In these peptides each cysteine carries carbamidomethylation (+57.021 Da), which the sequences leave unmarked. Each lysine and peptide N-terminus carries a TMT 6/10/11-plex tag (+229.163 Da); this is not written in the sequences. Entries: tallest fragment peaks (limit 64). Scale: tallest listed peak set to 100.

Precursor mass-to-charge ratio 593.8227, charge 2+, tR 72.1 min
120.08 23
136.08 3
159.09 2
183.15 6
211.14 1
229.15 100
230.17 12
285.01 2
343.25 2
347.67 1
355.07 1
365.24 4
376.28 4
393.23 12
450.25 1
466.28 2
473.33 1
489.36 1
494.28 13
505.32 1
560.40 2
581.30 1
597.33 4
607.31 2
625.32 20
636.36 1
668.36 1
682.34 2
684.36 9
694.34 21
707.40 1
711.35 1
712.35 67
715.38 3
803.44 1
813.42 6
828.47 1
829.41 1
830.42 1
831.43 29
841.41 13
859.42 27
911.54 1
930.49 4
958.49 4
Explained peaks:
imm. F: 120.08
imm. Y: 136.08
y2-H2O: 211.14
y2: 229.15
whole tag: 230.17
a1: 365.24
b1: 393.23
a2: 466.28
b2: 494.28
a3: 597.33
b3-H2O: 607.31
b3: 625.32
a4: 684.36
b4-H2O: 694.34
b4: 712.35
a5: 831.43
b5-H2O: 841.41
b5: 859.42
a6: 930.49
b6: 958.49
Candidates, best first:
* YTMSFVPI, secure
Mods: only the fixed ones; Calculated monoisotopic mass: 1185.6307 Da; Mass error: +0.1 ppm; Intensity explained: 89%; Cleavages seen: 6 of 7; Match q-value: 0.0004

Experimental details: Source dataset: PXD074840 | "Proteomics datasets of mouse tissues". Sample from Mus musculus. Conditions of this sample: strain: C57BL/6N; sex: male and female mixed in TMT set. Protein digestion was performed with trypsin. Recorded with HCD fragmentation (instrument: Orbitrap Exploris 240).